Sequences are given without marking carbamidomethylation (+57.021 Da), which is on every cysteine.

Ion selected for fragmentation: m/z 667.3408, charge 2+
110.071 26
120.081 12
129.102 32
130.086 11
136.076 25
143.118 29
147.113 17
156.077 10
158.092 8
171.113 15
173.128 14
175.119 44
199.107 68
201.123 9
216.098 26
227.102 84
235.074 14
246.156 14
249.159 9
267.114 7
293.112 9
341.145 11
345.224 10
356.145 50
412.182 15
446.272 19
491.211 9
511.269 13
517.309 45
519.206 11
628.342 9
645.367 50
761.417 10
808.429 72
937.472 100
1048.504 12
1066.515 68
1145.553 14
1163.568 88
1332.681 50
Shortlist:
- VAPEEYQATVAR	very high, 99%
Elemental formula: C58H92N16O20
Theoretical neutral mass: 1332.6674 Da
Matched intensity: 76%
Bonds covered: 10 of 11
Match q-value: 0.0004
Residues the ladder does not order: V1-A2
Marked peaks: {"175.119": "y1", "246.156": "y2", "345.224": "y3", "446.272": "y4", "517.309": "y5", "645.367": "y6", "808.429": "y7", "937.472": "y8", "1066.515": "y9", "1163.568": "y10", "171.113": "b2", "158.092": "y1-NH3", "628.342": "y6-NH3", "1048.504": "y9-H2O", "1145.553": "y10-H2O", "143.118": "a2", "173.128": "internal-TV-CO", "199.107": "internal-PE-CO", "201.123": "internal-TV", "227.102": "internal-PE", "293.112": "internal-EY", "356.145": "internal-PEE", "519.206": "internal-PEEY", "136.076": "imm Y"}

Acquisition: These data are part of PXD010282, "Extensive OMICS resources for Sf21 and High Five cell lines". The study's record names Spodoptera frugiperda and Trichoplusia ni. Cleaved with trypsin. Multiply charged fragments may be listed at their singly charged m/z, since the data were charge-deconvoluted.